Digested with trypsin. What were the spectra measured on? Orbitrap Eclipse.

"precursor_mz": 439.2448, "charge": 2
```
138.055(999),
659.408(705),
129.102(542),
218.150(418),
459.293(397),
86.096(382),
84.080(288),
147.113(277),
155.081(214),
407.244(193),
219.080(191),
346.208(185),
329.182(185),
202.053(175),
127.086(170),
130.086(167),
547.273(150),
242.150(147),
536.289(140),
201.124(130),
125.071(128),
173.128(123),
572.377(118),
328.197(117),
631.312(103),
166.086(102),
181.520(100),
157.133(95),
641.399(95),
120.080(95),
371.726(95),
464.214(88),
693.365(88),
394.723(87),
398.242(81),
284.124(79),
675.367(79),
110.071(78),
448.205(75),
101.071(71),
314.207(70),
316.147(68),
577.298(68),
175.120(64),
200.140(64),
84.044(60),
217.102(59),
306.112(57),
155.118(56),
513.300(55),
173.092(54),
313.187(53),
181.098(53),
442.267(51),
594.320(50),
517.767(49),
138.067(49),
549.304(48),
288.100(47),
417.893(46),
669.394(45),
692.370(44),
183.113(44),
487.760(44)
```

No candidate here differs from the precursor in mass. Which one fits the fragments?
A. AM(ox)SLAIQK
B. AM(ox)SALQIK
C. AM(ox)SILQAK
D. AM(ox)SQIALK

C.

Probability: 99%
Ion assignments: 147.113: y1, 218.150: y2, 346.208: y3, 459.293: y4, 572.377: y5, 659.408: y6, 219.080: b2, 306.112: b3, 129.102: y1-H2O, 130.086: y1-NH3, 200.140: y2-H2O, 201.124: y2-NH3, 328.197: y3-H2O, 329.182: y3-NH3, 442.267: y4-NH3, 641.399: y6-H2O, 394.723: y7-H2O^2+, 155.081: b2-CH4SO, 288.100: b3-H2O, 407.244: precursor-CH4SO^2+, 313.187: int. LQA, 314.207: int. SIL, 84.044: immonium Q-NH3, 84.080: immonium K-NH3, 86.096: immonium L/I, 101.071: immonium Q